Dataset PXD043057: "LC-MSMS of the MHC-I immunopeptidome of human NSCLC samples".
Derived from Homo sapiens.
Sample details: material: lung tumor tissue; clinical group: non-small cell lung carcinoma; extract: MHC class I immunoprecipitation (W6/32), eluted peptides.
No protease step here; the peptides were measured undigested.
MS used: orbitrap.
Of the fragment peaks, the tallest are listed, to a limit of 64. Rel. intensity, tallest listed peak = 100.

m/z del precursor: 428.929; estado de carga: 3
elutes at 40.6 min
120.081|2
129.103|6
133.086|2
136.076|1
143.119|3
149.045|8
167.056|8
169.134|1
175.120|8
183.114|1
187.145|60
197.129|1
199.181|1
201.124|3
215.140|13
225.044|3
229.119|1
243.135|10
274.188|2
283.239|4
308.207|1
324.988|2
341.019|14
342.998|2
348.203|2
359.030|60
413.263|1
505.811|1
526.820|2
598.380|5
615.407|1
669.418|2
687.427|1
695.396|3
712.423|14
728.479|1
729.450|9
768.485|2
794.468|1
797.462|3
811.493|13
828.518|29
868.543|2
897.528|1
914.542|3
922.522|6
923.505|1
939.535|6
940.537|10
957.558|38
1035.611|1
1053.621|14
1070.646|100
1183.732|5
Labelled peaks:
175.120  y1 +R
274.188  y2 +V
615.407  y5 +GKR
308.207  y5^2+
729.450  y6 +N
828.518  y7 +V
957.558  y8 +E
1070.646  y9 +I
1183.732  y10 +I
215.140  b2 +TI
413.263  y3-17
598.380  y5-17
712.423  y6-17
811.493  y7-17
940.537  y8-17
1053.621  y9-17
526.820  y9-18^2+
197.129  b2-18
187.145  a2
201.124  int(EV-28)
229.119  int(EV)
243.135  int(IE)
Matches: {"TIIEVNGKRVR": "99%"}
Molecular formula: C55H101N19O16
Calculated mass: 1283.7674 Da
Bond coverage: 8 of 10
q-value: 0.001
Residues the ladder does not order: G7-R9